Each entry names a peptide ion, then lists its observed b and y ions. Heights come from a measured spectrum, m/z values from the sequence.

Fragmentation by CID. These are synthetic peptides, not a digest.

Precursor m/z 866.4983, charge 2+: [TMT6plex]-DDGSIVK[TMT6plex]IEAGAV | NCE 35
{1415.81, 1} [b9] | {1387.80, 7} [y12] | {1286.77, 3} [b8] | {1272.77, 24} [y11] | {1215.75, 3} [y10]
{1173.69, 5} [b7] | {1128.72, 4} [y9] | {1015.63, 9} [y8] | {916.57, 13} [y7] | {816.43, 41} [b6]
{807.96, 76} [b12^2] | {772.44, 76} [b11^2] | {743.93, 39} [b10^2] | {717.36, 10} [b5] | {708.41, 100} [b9^2]
{694.40, 10} [y12^2] | {643.89, 32} [b8^2] | {636.89, 3} [y11^2] | {604.28, 6} [b4] | {587.35, 30} [b7^2]
{564.86, 4} [y9^2] | {559.31, 1} [y6] | {517.25, 4} [b3] | {508.32, 3} [y8^2] | {460.22, 30} [b2]
{458.79, 2} [y7^2] | {345.20, 10} [b1]

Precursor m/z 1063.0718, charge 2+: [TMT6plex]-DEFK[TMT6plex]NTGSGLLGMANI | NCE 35
{1780.95, 4} [y15] | {1677.92, 1} [b12] | {1651.90, 2} [y14] | {1620.90, 5} [b11] | {1507.82, 7} [b10]
{1504.84, 1} [y13] | {1394.73, 3} [b9] | {1337.71, 2} [b8] | {1250.68, 2} [b7] | {1193.66, 4} [b6]
{1147.58, 1} [y12] | {1092.61, 4} [b5] | {1033.53, 2} [y11] | {997.52, 100} [b15^2] | {978.57, 4} [b4]
{940.50, 46} [b14^2] | {932.49, 4} [y10] | {904.98, 44} [b13^2] | {890.98, 12} [y15^2] | {839.46, 44} [b12^2]
{810.95, 36} [b11^2] | {788.43, 1} [y8] | {754.41, 32} [b10^2] | {697.87, 10} [b9^2] | {669.36, 2} [b8^2]
{621.31, 2} [b3] | {618.33, 1} [y6] | {474.24, 3} [b2] | {345.20, 6} [b1]

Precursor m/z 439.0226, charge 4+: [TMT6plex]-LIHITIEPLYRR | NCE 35
{706.48, 1} [b4] | {704.42, 1} [y5] | {649.37, 1} [y10^2] | {593.40, 27} [b3] | {580.84, 54} [y9^2]
{573.86, 2} [b8^2] | {526.99, 3} [b11^3] | {525.33, 23} [b7^2] | {524.30, 100} [y8^2] | {494.28, 2} [y3]
{473.78, 13} [y7^2] | {460.81, 2} [b6^2] | {456.34, 29} [b2] | {433.25, 1} [y10^3] | {417.24, 4} [y6^2]
{404.27, 6} [b5^2] | {387.56, 6} [y9^3] | {353.74, 10} [b4^2] | {352.71, 45} [y5^2] | {343.25, 5} [b1]
{304.19, 2} [y4^2] | {297.20, 26} [b3^2] | {175.12, 3} [y1]

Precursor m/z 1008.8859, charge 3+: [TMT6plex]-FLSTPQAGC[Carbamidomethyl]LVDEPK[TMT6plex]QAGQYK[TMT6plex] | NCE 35
{1720.96, 5} [y11] | {1647.82, 22} [b13] | {1621.90, 12} [y10] | {1518.78, 58} [b12] | {1506.87, 11} [y9]
{1403.76, 9} [b11] | {1377.83, 23} [y8] | {1325.19, 12} [b20^2] | {1324.71, 28} [y20^2] | {1304.69, 6} [b10]
{1280.77, 3} [y7] | {1268.17, 28} [y19^2] | {1243.66, 5} [b19^2] | {1224.65, 23} [y18^2] | {1191.60, 6} [b9]
{1179.63, 2} [b18^2] | {1174.13, 95} [y17^2] | {1151.12, 14} [b17^2] | {1125.60, 3} [y16^2] | {1115.60, 9} [b16^2]
{1061.57, 11} [y15^2] | {1051.57, 6} [b15^2] | {1031.57, 5} [b8] | {1026.05, 12} [y14^2] | {997.54, 9} [y13^2]
{974.55, 8} [b7] | {923.51, 15} [y6] | {917.53, 9} [y12^2] | {903.51, 11} [b6] | {860.99, 5} [y11^2]
{811.45, 9} [y10^2] | {795.46, 11} [y5] | {753.94, 100} [y9^2] | {724.42, 15} [y4] | {689.42, 82} [y8^2]
{678.40, 29} [b4] | {667.40, 3} [y3] | {640.89, 2} [y7^2] | {577.35, 14} [b3] | {539.34, 6} [y2]
{490.32, 12} [b2] | {462.26, 3} [y6^2] | {377.24, 12} [b1] | {376.28, 12} [y1]

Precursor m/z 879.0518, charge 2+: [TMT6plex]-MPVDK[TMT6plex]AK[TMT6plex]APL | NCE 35
{1528.95, 3} [b8] | {1457.91, 6} [b7] | {1396.89, 11} [y9] | {1299.84, 3} [y8] | {1200.77, 2} [y7]
{1100.65, 1} [b6] | {1085.74, 15} [y6] | {1029.62, 2} [b5] | {813.50, 32} [b9^2] | {764.98, 47} [b8^2]
{729.46, 40} [b7^2] | {728.49, 100} [y5] | {698.95, 30} [y9^2] | {672.36, 16} [b4] | {657.45, 2} [y4]
{650.42, 3} [y8^2] | {600.89, 2} [y7^2] | {543.38, 14} [y6^2] | {361.21, 5} [b1]

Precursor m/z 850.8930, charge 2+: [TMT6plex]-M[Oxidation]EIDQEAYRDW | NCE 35
{991.46, 12} [b6] | {967.43, 100} [y7] | {839.37, 25} [y6] | {748.85, 100} [b10^2] | {734.36, 88} [b4]
{710.33, 25} [y5] | {691.33, 25} [b9^2]

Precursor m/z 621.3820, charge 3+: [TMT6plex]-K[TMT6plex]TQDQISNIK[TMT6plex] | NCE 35
{1059.62, 1} [b5] | {1046.60, 3} [y7] | {931.58, 29} [y6] | {816.53, 12} [b3] | {803.52, 10} [y5]
{743.94, 14} [b9^2] | {690.43, 36} [y4] | {688.48, 6} [b2] | {687.39, 24} [b8^2] | {638.36, 4} [y9^2]
{630.37, 9} [b7^2] | {603.40, 73} [y3] | {587.84, 17} [y8^2] | {587.43, 41} [b1] | {530.31, 41} [b5^2]
{523.81, 4} [y7^2] | {489.36, 13} [y2] | {466.28, 100} [b4^2] | {408.77, 6} [b3^2] | {402.26, 1} [y5^2]
{376.28, 32} [y1] | {344.74, 3} [b2^2] | {294.22, 1} [b1^2]

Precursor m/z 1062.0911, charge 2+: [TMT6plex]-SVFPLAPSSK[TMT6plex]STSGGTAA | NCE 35
{1806.98, 3} [y17] | {1707.91, 14} [y16] | {1560.84, 62} [y15] | {1559.92, 3} [b11] | {1472.89, 4} [b10]
{1463.79, 4} [y14] | {1350.71, 26} [y13] | {1279.67, 100} [y12] | {1182.62, 3} [y11] | {1115.63, 1} [b9]
{1095.58, 6} [y10] | {1028.60, 4} [b8] | {1017.57, 23} [b17^2] | {1008.55, 17} [y9] | {982.05, 33} [b16^2]
{941.57, 1} [b7] | {931.52, 11} [b15^2] | {903.99, 5} [y17^2] | {903.01, 6} [b14^2] | {874.50, 10} [b13^2]
{854.46, 2} [y16^2] | {844.51, 57} [b6] | {830.99, 9} [b12^2] | {780.46, 10} [b11^2] | {773.48, 36} [b5]
{736.95, 7} [b10^2] | {675.86, 1} [y13^2] | {660.39, 7} [b4] | {640.34, 2} [y12^2] | {564.26, 9} [y7]
{563.34, 53} [b3] | {416.27, 25} [b2] | {317.20, 8} [b1]

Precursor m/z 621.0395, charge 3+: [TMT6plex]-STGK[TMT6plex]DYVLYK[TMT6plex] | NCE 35
{1029.58, 2} [y6] | {947.56, 2} [b5] | {914.55, 35} [y5] | {772.96, 5} [y9^2] | {751.49, 7} [y4]
{743.42, 9} [b9^2] | {722.43, 5} [y8^2] | {661.89, 16} [b8^2] | {652.42, 20} [y3] | {605.35, 29} [b7^2]
{555.81, 23} [b6^2] | {539.34, 17} [y2] | {475.27, 31} [b3] | {474.28, 100} [b5^2] | {418.25, 1} [b2]
{416.77, 3} [b4^2] | {376.28, 8} [y1] | {317.20, 2} [b1]

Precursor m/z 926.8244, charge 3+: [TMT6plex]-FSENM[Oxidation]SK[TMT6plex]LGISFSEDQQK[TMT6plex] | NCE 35
{1367.70, 17} [y10] | {1310.68, 33} [y9] | {1202.10, 33} [b17^2] | {1197.59, 50} [y8] | {1110.56, 33} [y7]
{1074.04, 100} [b15^2] | {1016.53, 17} [b14^2] | {963.49, 33} [y6] | {908.49, 33} [b12^2] | {876.46, 50} [y5]
{834.96, 33} [b11^2] | {791.44, 33} [b10^2] | {747.42, 33} [y4] | {734.90, 17} [b9^2] | {706.39, 17} [b8^2]
{632.39, 83} [y3] | {376.28, 33} [y1]

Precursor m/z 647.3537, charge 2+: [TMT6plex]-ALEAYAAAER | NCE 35
{1119.59, 62} [b9] | {993.50, 57} [y9] | {990.55, 42} [b8] | {919.51, 73} [b7] | {880.42, 38} [y8]
{848.47, 72} [b6] | {777.43, 61} [b5] | {751.37, 92} [y7] | {680.34, 28} [y6] | {614.37, 96} [b4]
{543.33, 100} [b3] | {517.27, 28} [y5] | {497.25, 4} [y9^2] | {446.24, 18} [y4] | {414.29, 32} [b2]
{376.19, 3} [y7^2] | {375.20, 1} [y3] | {340.67, 7} [y6^2] | {304.16, 4} [y2] | {301.21, 42} [b1]
{259.14, 1} [y5^2]

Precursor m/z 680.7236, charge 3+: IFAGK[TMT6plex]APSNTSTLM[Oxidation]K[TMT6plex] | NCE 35
{1223.65, 23} [y9] | {1216.69, 2} [b10] | {1126.60, 2} [y8] | {1115.64, 4} [b9] | {1039.57, 6} [y7]
{1001.60, 4} [b8] | {964.04, 4} [y14^2] | {925.52, 10} [y6] | {890.51, 50} [y13^2] | {854.99, 25} [y12^2]
{832.95, 19} [b14^2] | {826.48, 12} [y11^2] | {824.47, 56} [y5] | {817.51, 58} [b6] | {759.43, 42} [b13^2]
{746.48, 19} [b5] | {737.44, 42} [y4] | {702.89, 19} [b12^2] | {652.36, 27} [b11^2] | {647.85, 40} [y10^2]
{636.40, 60} [y3] | {612.33, 83} [y9^2] | {608.85, 60} [b10^2] | {558.32, 25} [b9^2] | {523.31, 100} [y2]
{520.29, 6} [y7^2] | {501.30, 8} [b8^2] | {463.26, 4} [y6^2] | {457.79, 8} [b7^2] | {409.26, 19} [b6^2]
{376.28, 50} [y1] | {373.74, 2} [b5^2] | {369.23, 4} [y4^2] | {332.20, 4} [b3] | {318.70, 6} [y3^2]
{262.16, 4} [y2^2] | {261.16, 8} [b2]

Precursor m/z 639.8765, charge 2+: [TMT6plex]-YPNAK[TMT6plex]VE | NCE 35
{886.52, 100} [y6] | {789.47, 3} [y5] | {675.37, 6} [b4] | {604.33, 7} [b3] | {566.35, 40} [b6^2]
{516.82, 28} [b5^2] | {490.29, 1} [b2] | {443.76, 2} [y6^2] | {393.23, 45} [b1]